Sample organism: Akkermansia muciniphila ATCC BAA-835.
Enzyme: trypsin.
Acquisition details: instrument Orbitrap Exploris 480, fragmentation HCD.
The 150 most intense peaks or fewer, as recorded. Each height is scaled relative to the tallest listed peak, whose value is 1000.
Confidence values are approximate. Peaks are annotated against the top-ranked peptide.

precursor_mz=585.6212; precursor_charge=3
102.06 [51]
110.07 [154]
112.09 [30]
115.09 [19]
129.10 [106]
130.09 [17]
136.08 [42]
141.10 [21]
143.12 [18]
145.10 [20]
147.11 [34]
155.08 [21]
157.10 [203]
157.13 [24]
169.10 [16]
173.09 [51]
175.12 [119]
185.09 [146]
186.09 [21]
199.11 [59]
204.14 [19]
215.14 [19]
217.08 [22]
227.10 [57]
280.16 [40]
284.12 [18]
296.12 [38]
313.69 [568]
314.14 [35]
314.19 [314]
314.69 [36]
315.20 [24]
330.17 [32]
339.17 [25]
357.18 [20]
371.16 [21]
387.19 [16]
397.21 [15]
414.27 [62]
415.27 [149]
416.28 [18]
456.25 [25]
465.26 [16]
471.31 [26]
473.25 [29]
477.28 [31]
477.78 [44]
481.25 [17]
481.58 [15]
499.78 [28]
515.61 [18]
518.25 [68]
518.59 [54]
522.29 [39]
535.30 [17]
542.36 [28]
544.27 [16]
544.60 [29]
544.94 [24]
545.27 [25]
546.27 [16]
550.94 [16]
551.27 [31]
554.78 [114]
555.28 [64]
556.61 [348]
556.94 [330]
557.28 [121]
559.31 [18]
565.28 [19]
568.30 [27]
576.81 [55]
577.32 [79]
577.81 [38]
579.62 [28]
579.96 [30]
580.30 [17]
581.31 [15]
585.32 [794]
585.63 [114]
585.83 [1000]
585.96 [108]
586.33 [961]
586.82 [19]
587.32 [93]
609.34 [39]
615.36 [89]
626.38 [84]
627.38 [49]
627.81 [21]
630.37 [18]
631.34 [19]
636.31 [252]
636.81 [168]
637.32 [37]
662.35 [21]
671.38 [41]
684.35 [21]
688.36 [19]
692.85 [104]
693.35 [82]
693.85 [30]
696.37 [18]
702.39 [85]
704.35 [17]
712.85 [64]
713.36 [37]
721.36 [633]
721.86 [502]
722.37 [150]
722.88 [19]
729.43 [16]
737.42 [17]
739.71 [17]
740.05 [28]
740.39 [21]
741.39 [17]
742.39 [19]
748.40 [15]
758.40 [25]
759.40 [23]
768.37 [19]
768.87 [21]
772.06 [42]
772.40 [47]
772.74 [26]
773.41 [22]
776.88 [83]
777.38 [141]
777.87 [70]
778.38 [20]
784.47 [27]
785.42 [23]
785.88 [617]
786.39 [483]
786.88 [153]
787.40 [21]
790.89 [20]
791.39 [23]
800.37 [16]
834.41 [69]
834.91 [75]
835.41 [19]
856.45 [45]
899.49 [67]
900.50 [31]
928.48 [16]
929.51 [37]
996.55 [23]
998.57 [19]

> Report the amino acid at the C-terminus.
R = arginine.

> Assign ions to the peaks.
102.06 E immonium; 112.09 R-17 immonium; 136.08 Y immonium; 157.10 a2; 175.12 y1; 185.09 b2; 199.11 internal-PE-28; 227.10 internal-PE; 280.16 y4^2; 284.12 internal-PEG; 296.12 b3-18; 314.14 b3; 371.16 b4; 387.19 internal-KEE; 397.21 internal-PEGL; 473.25 y7^2; 554.78 y8^2; 555.28 y8^2 isotope; 556.61 y13^3; 556.94 y13^3 isotope; 557.28 y13^3 2nd isotope; 559.31 y4; 579.62 precursor-18^3; 579.96 precursor-18^3 isotope; 636.31 y9^2; 636.81 y9^2 isotope; 692.85 y10^2; 693.35 y10^2 isotope; 712.85 y11-17^2; 721.36 y11^2; 721.86 y11^2 isotope; 722.37 y11^2 2nd isotope; 776.88 y12-18^2; 777.38 y12-17^2; 777.87 y12-17^2 isotope; 778.38 y12-17^2 2nd isotope; 785.88 y12^2; 786.39 y12^2 isotope; 786.88 y12^2 2nd isotope; 800.37 y6-17; 834.41 y13^2; 834.91 y13^2 isotope; 835.41 y13^2 2nd isotope

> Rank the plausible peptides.
SPEGLYYKEENRNR 99%